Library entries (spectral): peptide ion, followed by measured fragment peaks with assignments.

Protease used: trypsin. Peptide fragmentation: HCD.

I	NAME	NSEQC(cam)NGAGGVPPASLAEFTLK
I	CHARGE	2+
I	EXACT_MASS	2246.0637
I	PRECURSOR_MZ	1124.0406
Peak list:
178.7212(2)
202.0820(5) b2
204.0881(2)
240.0978(2)
260.1966(4) y2
266.1502(2) int PPA
331.1253(3) b3
332.1014(3) int C(cam)NG
348.1543(4) int AEF
353.1822(4) int PPAS
355.7324(2)
386.1109(3)
443.1329(3)
459.1825(6) b4
460.1789(2)
508.3120(5) y4
536.1337(3)
537.3052(3) int PPASLA
569.2922(3) int PASLAE
572.1891(3)
619.2161(3) b5
637.3594(3) y5
638.3478(3)
666.3470(9)
708.3840(7) y6
773.2502(3) b7-NH3
790.2809(4) b7
813.4083(7)
844.2983(4) b8-NH3
908.5006(5) y8
914.4743(5)
958.3414(4) b10-NH3
1027.5391(8)
1040.3688(5)
1056.4214(6) b11-H2O
1057.4080(4) b11-NH3
1074.4265(4) b11
1076.6006(7) y10
1155.6412(8) y11-H2O
1173.6512(100) y11
1272.6971(5) y12
1311.6938(4)
1329.7349(4) y13
1330.7253(5)
1386.7792(15) y14
1434.6616(5)
1514.7983(4) y16
1594.7140(4)
1628.8671(4) y17
Confidence: almost certain, 99%

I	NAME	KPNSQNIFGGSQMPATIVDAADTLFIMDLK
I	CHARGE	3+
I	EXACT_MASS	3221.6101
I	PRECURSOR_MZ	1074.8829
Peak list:
226.1183(12)
226.1564(14) b2
228.1335(13) int NI
236.6014(10)
252.1345(66) int PAT-H2O
260.1969(19) y2
270.1456(45) int PAT
273.8938(13)
283.1443(23)
326.2901(14)
341.1509(15)
360.1621(14)
375.2226(17) y3
382.1713(14)
383.2282(23) int PATI
486.2625(20)
496.0274(14)
506.2643(37) y4
511.2485(19)
565.2942(17)
587.0430(16)
617.2353(15)
619.3461(26) y5
629.8108(17) b12++
658.3256(17)
668.3286(20) y12-NH3++
695.3347(31) b13++
723.4958(18)
725.3012(17)
766.4236(30) y6
772.3967(100)
782.4145(38) b7
795.4573(16)
885.4573(22)
929.4818(40) b8
934.1948(20)
937.4698(17)
980.5493(21) y8
991.5338(35)
1042.5481(18)
1043.5145(19) b10
1096.5537(18)
1130.5544(22) b11
1138.6346(16)
1166.6095(29) y10
1237.6442(29) y11
1238.6420(31) y11 isotope
1253.6543(23)
1352.6801(97) y12
1389.6648(85) b13
1451.7511(70) y13
1539.8120(56)
1564.8154(28) y14
1665.8975(19) y15
1834.9509(23)
2840.0835(21)
Confidence: almost certain, 99%